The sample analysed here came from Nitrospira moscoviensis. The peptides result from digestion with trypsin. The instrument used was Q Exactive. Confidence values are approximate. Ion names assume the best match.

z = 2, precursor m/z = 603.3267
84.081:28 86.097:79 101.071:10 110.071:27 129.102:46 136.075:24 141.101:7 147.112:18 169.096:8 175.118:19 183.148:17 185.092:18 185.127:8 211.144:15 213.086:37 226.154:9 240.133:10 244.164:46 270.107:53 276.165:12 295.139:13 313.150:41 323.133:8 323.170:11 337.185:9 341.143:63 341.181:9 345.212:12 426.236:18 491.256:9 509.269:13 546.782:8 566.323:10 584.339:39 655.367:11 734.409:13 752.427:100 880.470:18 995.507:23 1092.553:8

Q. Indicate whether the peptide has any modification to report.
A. Negative.

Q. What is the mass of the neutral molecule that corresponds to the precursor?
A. (m/z − 1.00728) × 2 = 1204.639 Da.

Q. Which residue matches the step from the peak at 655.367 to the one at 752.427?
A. They sit 97.060 apart, and that matches proline (P) (residue mass 97.053).

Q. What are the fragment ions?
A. 752.43: y8; 86.10: imm. L/I; 341.14: internal-PDGA; 270.11: internal-PDG; 129.10: y1-H2O; 244.16: y2; 584.34: y6; 213.09: internal-PD; 84.08: imm. K-NH3; 995.51: y11; 147.11: y1; 185.09: internal-PD-CO; 880.47: y10; 183.15: a2; 211.14: b2; 734.41: y8-H2O; 509.27: internal-PAPAAT; 345.21: y3; 655.37: y7; 566.32: y6-H2O; 240.13: internal-APA; 337.19: internal-APAP; 341.18: internal-PAAT; 226.15: y2-H2O; 546.78: y12++; 169.10: internal-AP; 1092.55: y12; 141.10: internal-AP-CO

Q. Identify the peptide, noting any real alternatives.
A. IPDGAPAPAATPK
Confidence in the match: 99%
Also possible: -

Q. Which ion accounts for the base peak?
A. That peak, m/z 752.427, is y8: the last 8 residues (PAPAATPK), charge 1+.

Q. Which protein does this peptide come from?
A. Ribosomal silencing factor RsfS (rsfS, A0A0K2G977), residues 105 to 117.

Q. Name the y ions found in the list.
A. y1, y2, y3, y6, y7, y8, y10, y11 and y12.